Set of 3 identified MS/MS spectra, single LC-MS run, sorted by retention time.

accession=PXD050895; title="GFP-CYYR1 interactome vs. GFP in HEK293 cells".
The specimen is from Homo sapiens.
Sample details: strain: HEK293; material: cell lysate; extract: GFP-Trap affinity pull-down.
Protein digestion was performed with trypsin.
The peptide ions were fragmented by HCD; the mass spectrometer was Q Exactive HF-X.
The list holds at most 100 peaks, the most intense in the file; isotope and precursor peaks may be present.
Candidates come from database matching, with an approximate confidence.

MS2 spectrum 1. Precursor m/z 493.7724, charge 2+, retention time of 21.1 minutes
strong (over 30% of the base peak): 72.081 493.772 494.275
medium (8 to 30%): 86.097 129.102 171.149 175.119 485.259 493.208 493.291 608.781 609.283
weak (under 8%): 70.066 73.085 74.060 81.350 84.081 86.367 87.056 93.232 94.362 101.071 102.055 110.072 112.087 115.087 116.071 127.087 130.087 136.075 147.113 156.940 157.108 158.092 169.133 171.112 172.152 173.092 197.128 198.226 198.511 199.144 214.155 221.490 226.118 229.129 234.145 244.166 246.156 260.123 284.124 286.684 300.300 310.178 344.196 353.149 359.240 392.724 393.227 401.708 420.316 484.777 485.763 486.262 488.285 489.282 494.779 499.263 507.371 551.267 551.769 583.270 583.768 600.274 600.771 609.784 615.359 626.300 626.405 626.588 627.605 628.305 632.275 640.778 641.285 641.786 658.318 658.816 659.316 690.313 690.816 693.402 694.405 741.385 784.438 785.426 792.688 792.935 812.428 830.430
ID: RVQDELAR
ID confidence: 0.99
Elemental formula: C40H71N15O14
Calculated mass: 985.5305 Da
Precursor mass error: -0.2 ppm
Share of listed intensity explained: 56%
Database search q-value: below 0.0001
Protein: E3 ubiquitin-protein ligase TRIM32 (TRIM32, Q13049)
Protein positions: 194-201
Ions assigned: 493.772 = p^2, 494.275 = p^2 M+1, 72.081 = imm(V), 175.119 = y1, 485.259 = p-NH3^2, 86.097 = imm(L/I), 494.779 = p^2 M+2, 485.763 = p-NH3^2 M+1, 488.285 = y4, 499.263 = b4, 628.305 = b5, 112.087 = imm(R-NH3), 158.092 = y1-NH3, 741.385 = b6, 359.240 = y3, 812.428 = b7, 157.108 = y1-H2O, 101.071 = imm(Q), 830.430 = y7, 229.129 = y2-NH3, 73.085 = imm(V) M+1, 246.156 = y2, 486.262 = p-NH3^2 M+2, 102.055 = imm(E)

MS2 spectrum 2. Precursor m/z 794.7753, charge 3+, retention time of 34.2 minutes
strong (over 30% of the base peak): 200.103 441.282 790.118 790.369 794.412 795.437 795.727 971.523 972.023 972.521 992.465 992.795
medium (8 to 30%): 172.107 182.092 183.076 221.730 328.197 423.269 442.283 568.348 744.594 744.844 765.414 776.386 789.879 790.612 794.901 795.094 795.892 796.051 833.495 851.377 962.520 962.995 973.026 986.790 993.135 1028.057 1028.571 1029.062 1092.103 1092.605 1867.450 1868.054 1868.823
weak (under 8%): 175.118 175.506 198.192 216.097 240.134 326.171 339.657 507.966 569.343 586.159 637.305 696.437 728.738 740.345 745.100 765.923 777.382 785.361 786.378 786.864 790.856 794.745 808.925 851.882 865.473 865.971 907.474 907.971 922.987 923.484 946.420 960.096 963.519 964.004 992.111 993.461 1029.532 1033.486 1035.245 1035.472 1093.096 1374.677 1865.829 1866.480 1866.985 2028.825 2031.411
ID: AQKLPDLSPVENKEHKPGPIGK
ID confidence: 0.90
Elemental formula: C106H176N30O32
Calculated mass: 2381.3067 Da
Precursor mass error: -1.1 ppm
Share of listed intensity explained: 43%
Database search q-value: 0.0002
Protein: Protein PRRC2C (PRRC2C, Q9Y520)
Protein positions: 2098-2119
Ions assigned: 972.023 = y18^2 M+1, 971.523 = y18^2, 441.282 = b4, 200.103 = b2, 972.521 = y18^2 M+2, 568.348 = y6, 973.026 = y18^2 M+3, 423.269 = b4-H2O, 765.414 = y14^2, 1028.057 = y19^2, 172.107 = a2, 962.520 = y18-H2O^2, 183.076 = b2-NH3, 328.197 = b3, 442.283 = b4 M+1, 1092.605 = y20^2 M+1, 182.092 = b2-H2O, 833.495 = y8, 962.995 = y18-NH3^2, 1092.103 = y20^2, 865.473 = y16^2, 326.171 = internal-LPD, 808.925 = y15^2, 923.484 = y17^2 M+1, 922.987 = y17^2, 865.971 = y16^2 M+1, 696.437 = y7

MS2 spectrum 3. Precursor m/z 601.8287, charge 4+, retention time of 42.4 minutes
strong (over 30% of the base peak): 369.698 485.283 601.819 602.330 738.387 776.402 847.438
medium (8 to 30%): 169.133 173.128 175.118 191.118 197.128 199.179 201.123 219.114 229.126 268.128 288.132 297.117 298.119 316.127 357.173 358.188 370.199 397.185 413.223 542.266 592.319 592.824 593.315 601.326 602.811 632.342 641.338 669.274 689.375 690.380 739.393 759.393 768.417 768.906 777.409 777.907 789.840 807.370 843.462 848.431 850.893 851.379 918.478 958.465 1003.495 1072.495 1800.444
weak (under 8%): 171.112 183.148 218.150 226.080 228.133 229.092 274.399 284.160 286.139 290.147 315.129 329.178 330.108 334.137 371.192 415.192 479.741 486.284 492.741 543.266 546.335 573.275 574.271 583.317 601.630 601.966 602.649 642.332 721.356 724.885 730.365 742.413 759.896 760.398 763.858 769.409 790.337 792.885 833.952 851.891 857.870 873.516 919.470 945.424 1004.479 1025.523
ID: GVAGLRDGKEVTPVSSIPVETHR
ID confidence: 0.90
Elemental formula: C103H174N32O34
Calculated mass: 2403.2870 Da
Precursor mass error: -0.6 ppm
Share of listed intensity explained: 26%
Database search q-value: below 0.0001
Protein: Endoplasmic reticulum transmembrane helix translocase (ATP13A1, Q9HD20)
Protein positions: 547-569
Ions assigned: 738.387 = y6, 369.698 = y6^2, 739.393 = y6 M+1, 542.266 = y4, 370.199 = y6^2 M+1, 175.118 = y1, 768.417 = b16-H2O^2, 641.338 = y5, 768.906 = b16-NH3^2, 632.342 = b13-NH3^2, 592.319 = b12^2, 413.223 = y3, 724.885 = b15-H2O^2, 284.160 = internal-PVS, 228.133 = b3, 543.266 = y4 M+1, 583.317 = b12-H2O^2, 1025.523 = y9, 833.952 = b17^2, 769.409 = b16-NH3^2 M+1, 721.356 = y6-NH3, 371.192 = internal-PVSS